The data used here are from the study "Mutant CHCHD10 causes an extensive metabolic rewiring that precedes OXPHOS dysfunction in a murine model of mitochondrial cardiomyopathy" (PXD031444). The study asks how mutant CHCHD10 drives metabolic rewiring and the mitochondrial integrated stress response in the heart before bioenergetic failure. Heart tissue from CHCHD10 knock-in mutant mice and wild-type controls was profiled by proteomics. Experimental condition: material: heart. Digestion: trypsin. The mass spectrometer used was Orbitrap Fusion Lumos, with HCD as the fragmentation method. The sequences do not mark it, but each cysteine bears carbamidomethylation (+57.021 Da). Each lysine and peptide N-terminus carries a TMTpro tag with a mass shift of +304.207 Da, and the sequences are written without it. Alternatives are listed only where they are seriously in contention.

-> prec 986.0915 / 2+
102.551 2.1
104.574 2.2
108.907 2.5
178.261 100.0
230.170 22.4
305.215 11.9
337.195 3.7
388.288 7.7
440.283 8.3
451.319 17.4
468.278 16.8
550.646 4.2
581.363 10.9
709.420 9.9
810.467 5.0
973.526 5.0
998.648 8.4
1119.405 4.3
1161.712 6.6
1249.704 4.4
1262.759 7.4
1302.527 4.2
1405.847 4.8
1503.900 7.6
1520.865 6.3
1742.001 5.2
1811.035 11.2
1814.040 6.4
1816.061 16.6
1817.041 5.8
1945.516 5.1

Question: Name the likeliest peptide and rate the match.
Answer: YLQTYKDK
Estimated probability: 0.99

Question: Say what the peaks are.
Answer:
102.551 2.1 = unassigned
104.574 2.2 = unassigned
108.907 2.5 = unassigned
178.261 100.0 = unassigned
230.170 22.4 = unassigned
305.215 11.9 = cleaved tag
337.195 3.7 = unassigned
388.288 7.7 = unassigned
440.283 8.3 = a1
451.319 17.4 = y1
468.278 16.8 = b1
550.646 4.2 = unassigned
581.363 10.9 = b2
709.420 9.9 = b3
810.467 5.0 = b4
973.526 5.0 = b5
998.648 8.4 = y3
1119.405 4.3 = unassigned
1161.712 6.6 = y4
1249.704 4.4 = unassigned
1262.759 7.4 = y5
1302.527 4.2 = unassigned
1405.847 4.8 = unassigned
1503.900 7.6 = y7
1520.865 6.3 = b7
1742.001 5.2 = unassigned
1811.035 11.2 = unassigned
1814.040 6.4 = unassigned
1816.061 16.6 = unassigned
1817.041 5.8 = unassigned
1945.516 5.1 = unassigned

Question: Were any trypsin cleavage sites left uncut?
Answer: The enzyme failed to cut after K6, giving a count of 1.

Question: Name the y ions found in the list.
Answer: y1, y3, y4, y5 and y7.

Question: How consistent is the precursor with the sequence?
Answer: The expected m/z is 986.0902, making the error +1.3 ppm.

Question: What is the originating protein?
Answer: Sarcalumenin (Srl, Q7TQ48), residues 349 to 356.